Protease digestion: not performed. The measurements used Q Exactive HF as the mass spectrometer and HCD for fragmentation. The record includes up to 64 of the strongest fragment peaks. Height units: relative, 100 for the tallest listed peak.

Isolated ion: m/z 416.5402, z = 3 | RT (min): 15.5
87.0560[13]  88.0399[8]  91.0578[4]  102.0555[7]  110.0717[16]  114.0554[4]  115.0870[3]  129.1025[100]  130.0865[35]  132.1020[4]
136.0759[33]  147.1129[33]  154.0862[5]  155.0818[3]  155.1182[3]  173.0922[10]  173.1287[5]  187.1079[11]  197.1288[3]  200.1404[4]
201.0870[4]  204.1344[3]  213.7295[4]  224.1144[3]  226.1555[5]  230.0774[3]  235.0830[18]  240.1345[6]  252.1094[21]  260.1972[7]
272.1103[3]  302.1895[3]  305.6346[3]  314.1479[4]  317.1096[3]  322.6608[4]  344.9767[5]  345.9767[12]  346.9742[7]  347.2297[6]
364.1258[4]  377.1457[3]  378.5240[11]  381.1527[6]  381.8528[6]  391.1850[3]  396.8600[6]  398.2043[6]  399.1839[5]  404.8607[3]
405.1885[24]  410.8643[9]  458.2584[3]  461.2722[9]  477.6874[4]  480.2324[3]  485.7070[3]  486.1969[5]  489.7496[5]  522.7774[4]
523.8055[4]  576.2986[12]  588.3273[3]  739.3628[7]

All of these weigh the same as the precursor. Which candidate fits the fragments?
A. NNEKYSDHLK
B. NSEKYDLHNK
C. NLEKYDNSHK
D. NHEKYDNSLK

Choice D, NHEKYDNSLK. b and y ion matches: 2 for A, 1 for B, 1 for C and 8 for D.

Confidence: 0.99
Assigned peaks: y1 +K at 147.1129, y2 +L at 260.1972, y3 +S at 347.2297, y4 +N at 461.2722, y5 +D at 576.2986, y6 +Y at 739.3628, y9^3 +HEK at 378.5240, b2 +NH at 252.1094, b3 +E at 381.1527, y1-18 at 129.1025, y1-17 at 130.0865, y8-18^2 at 489.7496, b2-17 at 235.0830, b3-17 at 364.1258, b8-18^2 at 485.7070, b8-17^2 at 486.1969, a1 at 87.0560, a2 at 224.1144, precursor-17^3 at 410.8643, internal DN at 230.0774, internal DNS at 317.1096, Imm-D at 88.0399, Imm-E at 102.0555, Imm-H at 110.0717, Imm-Y at 136.0759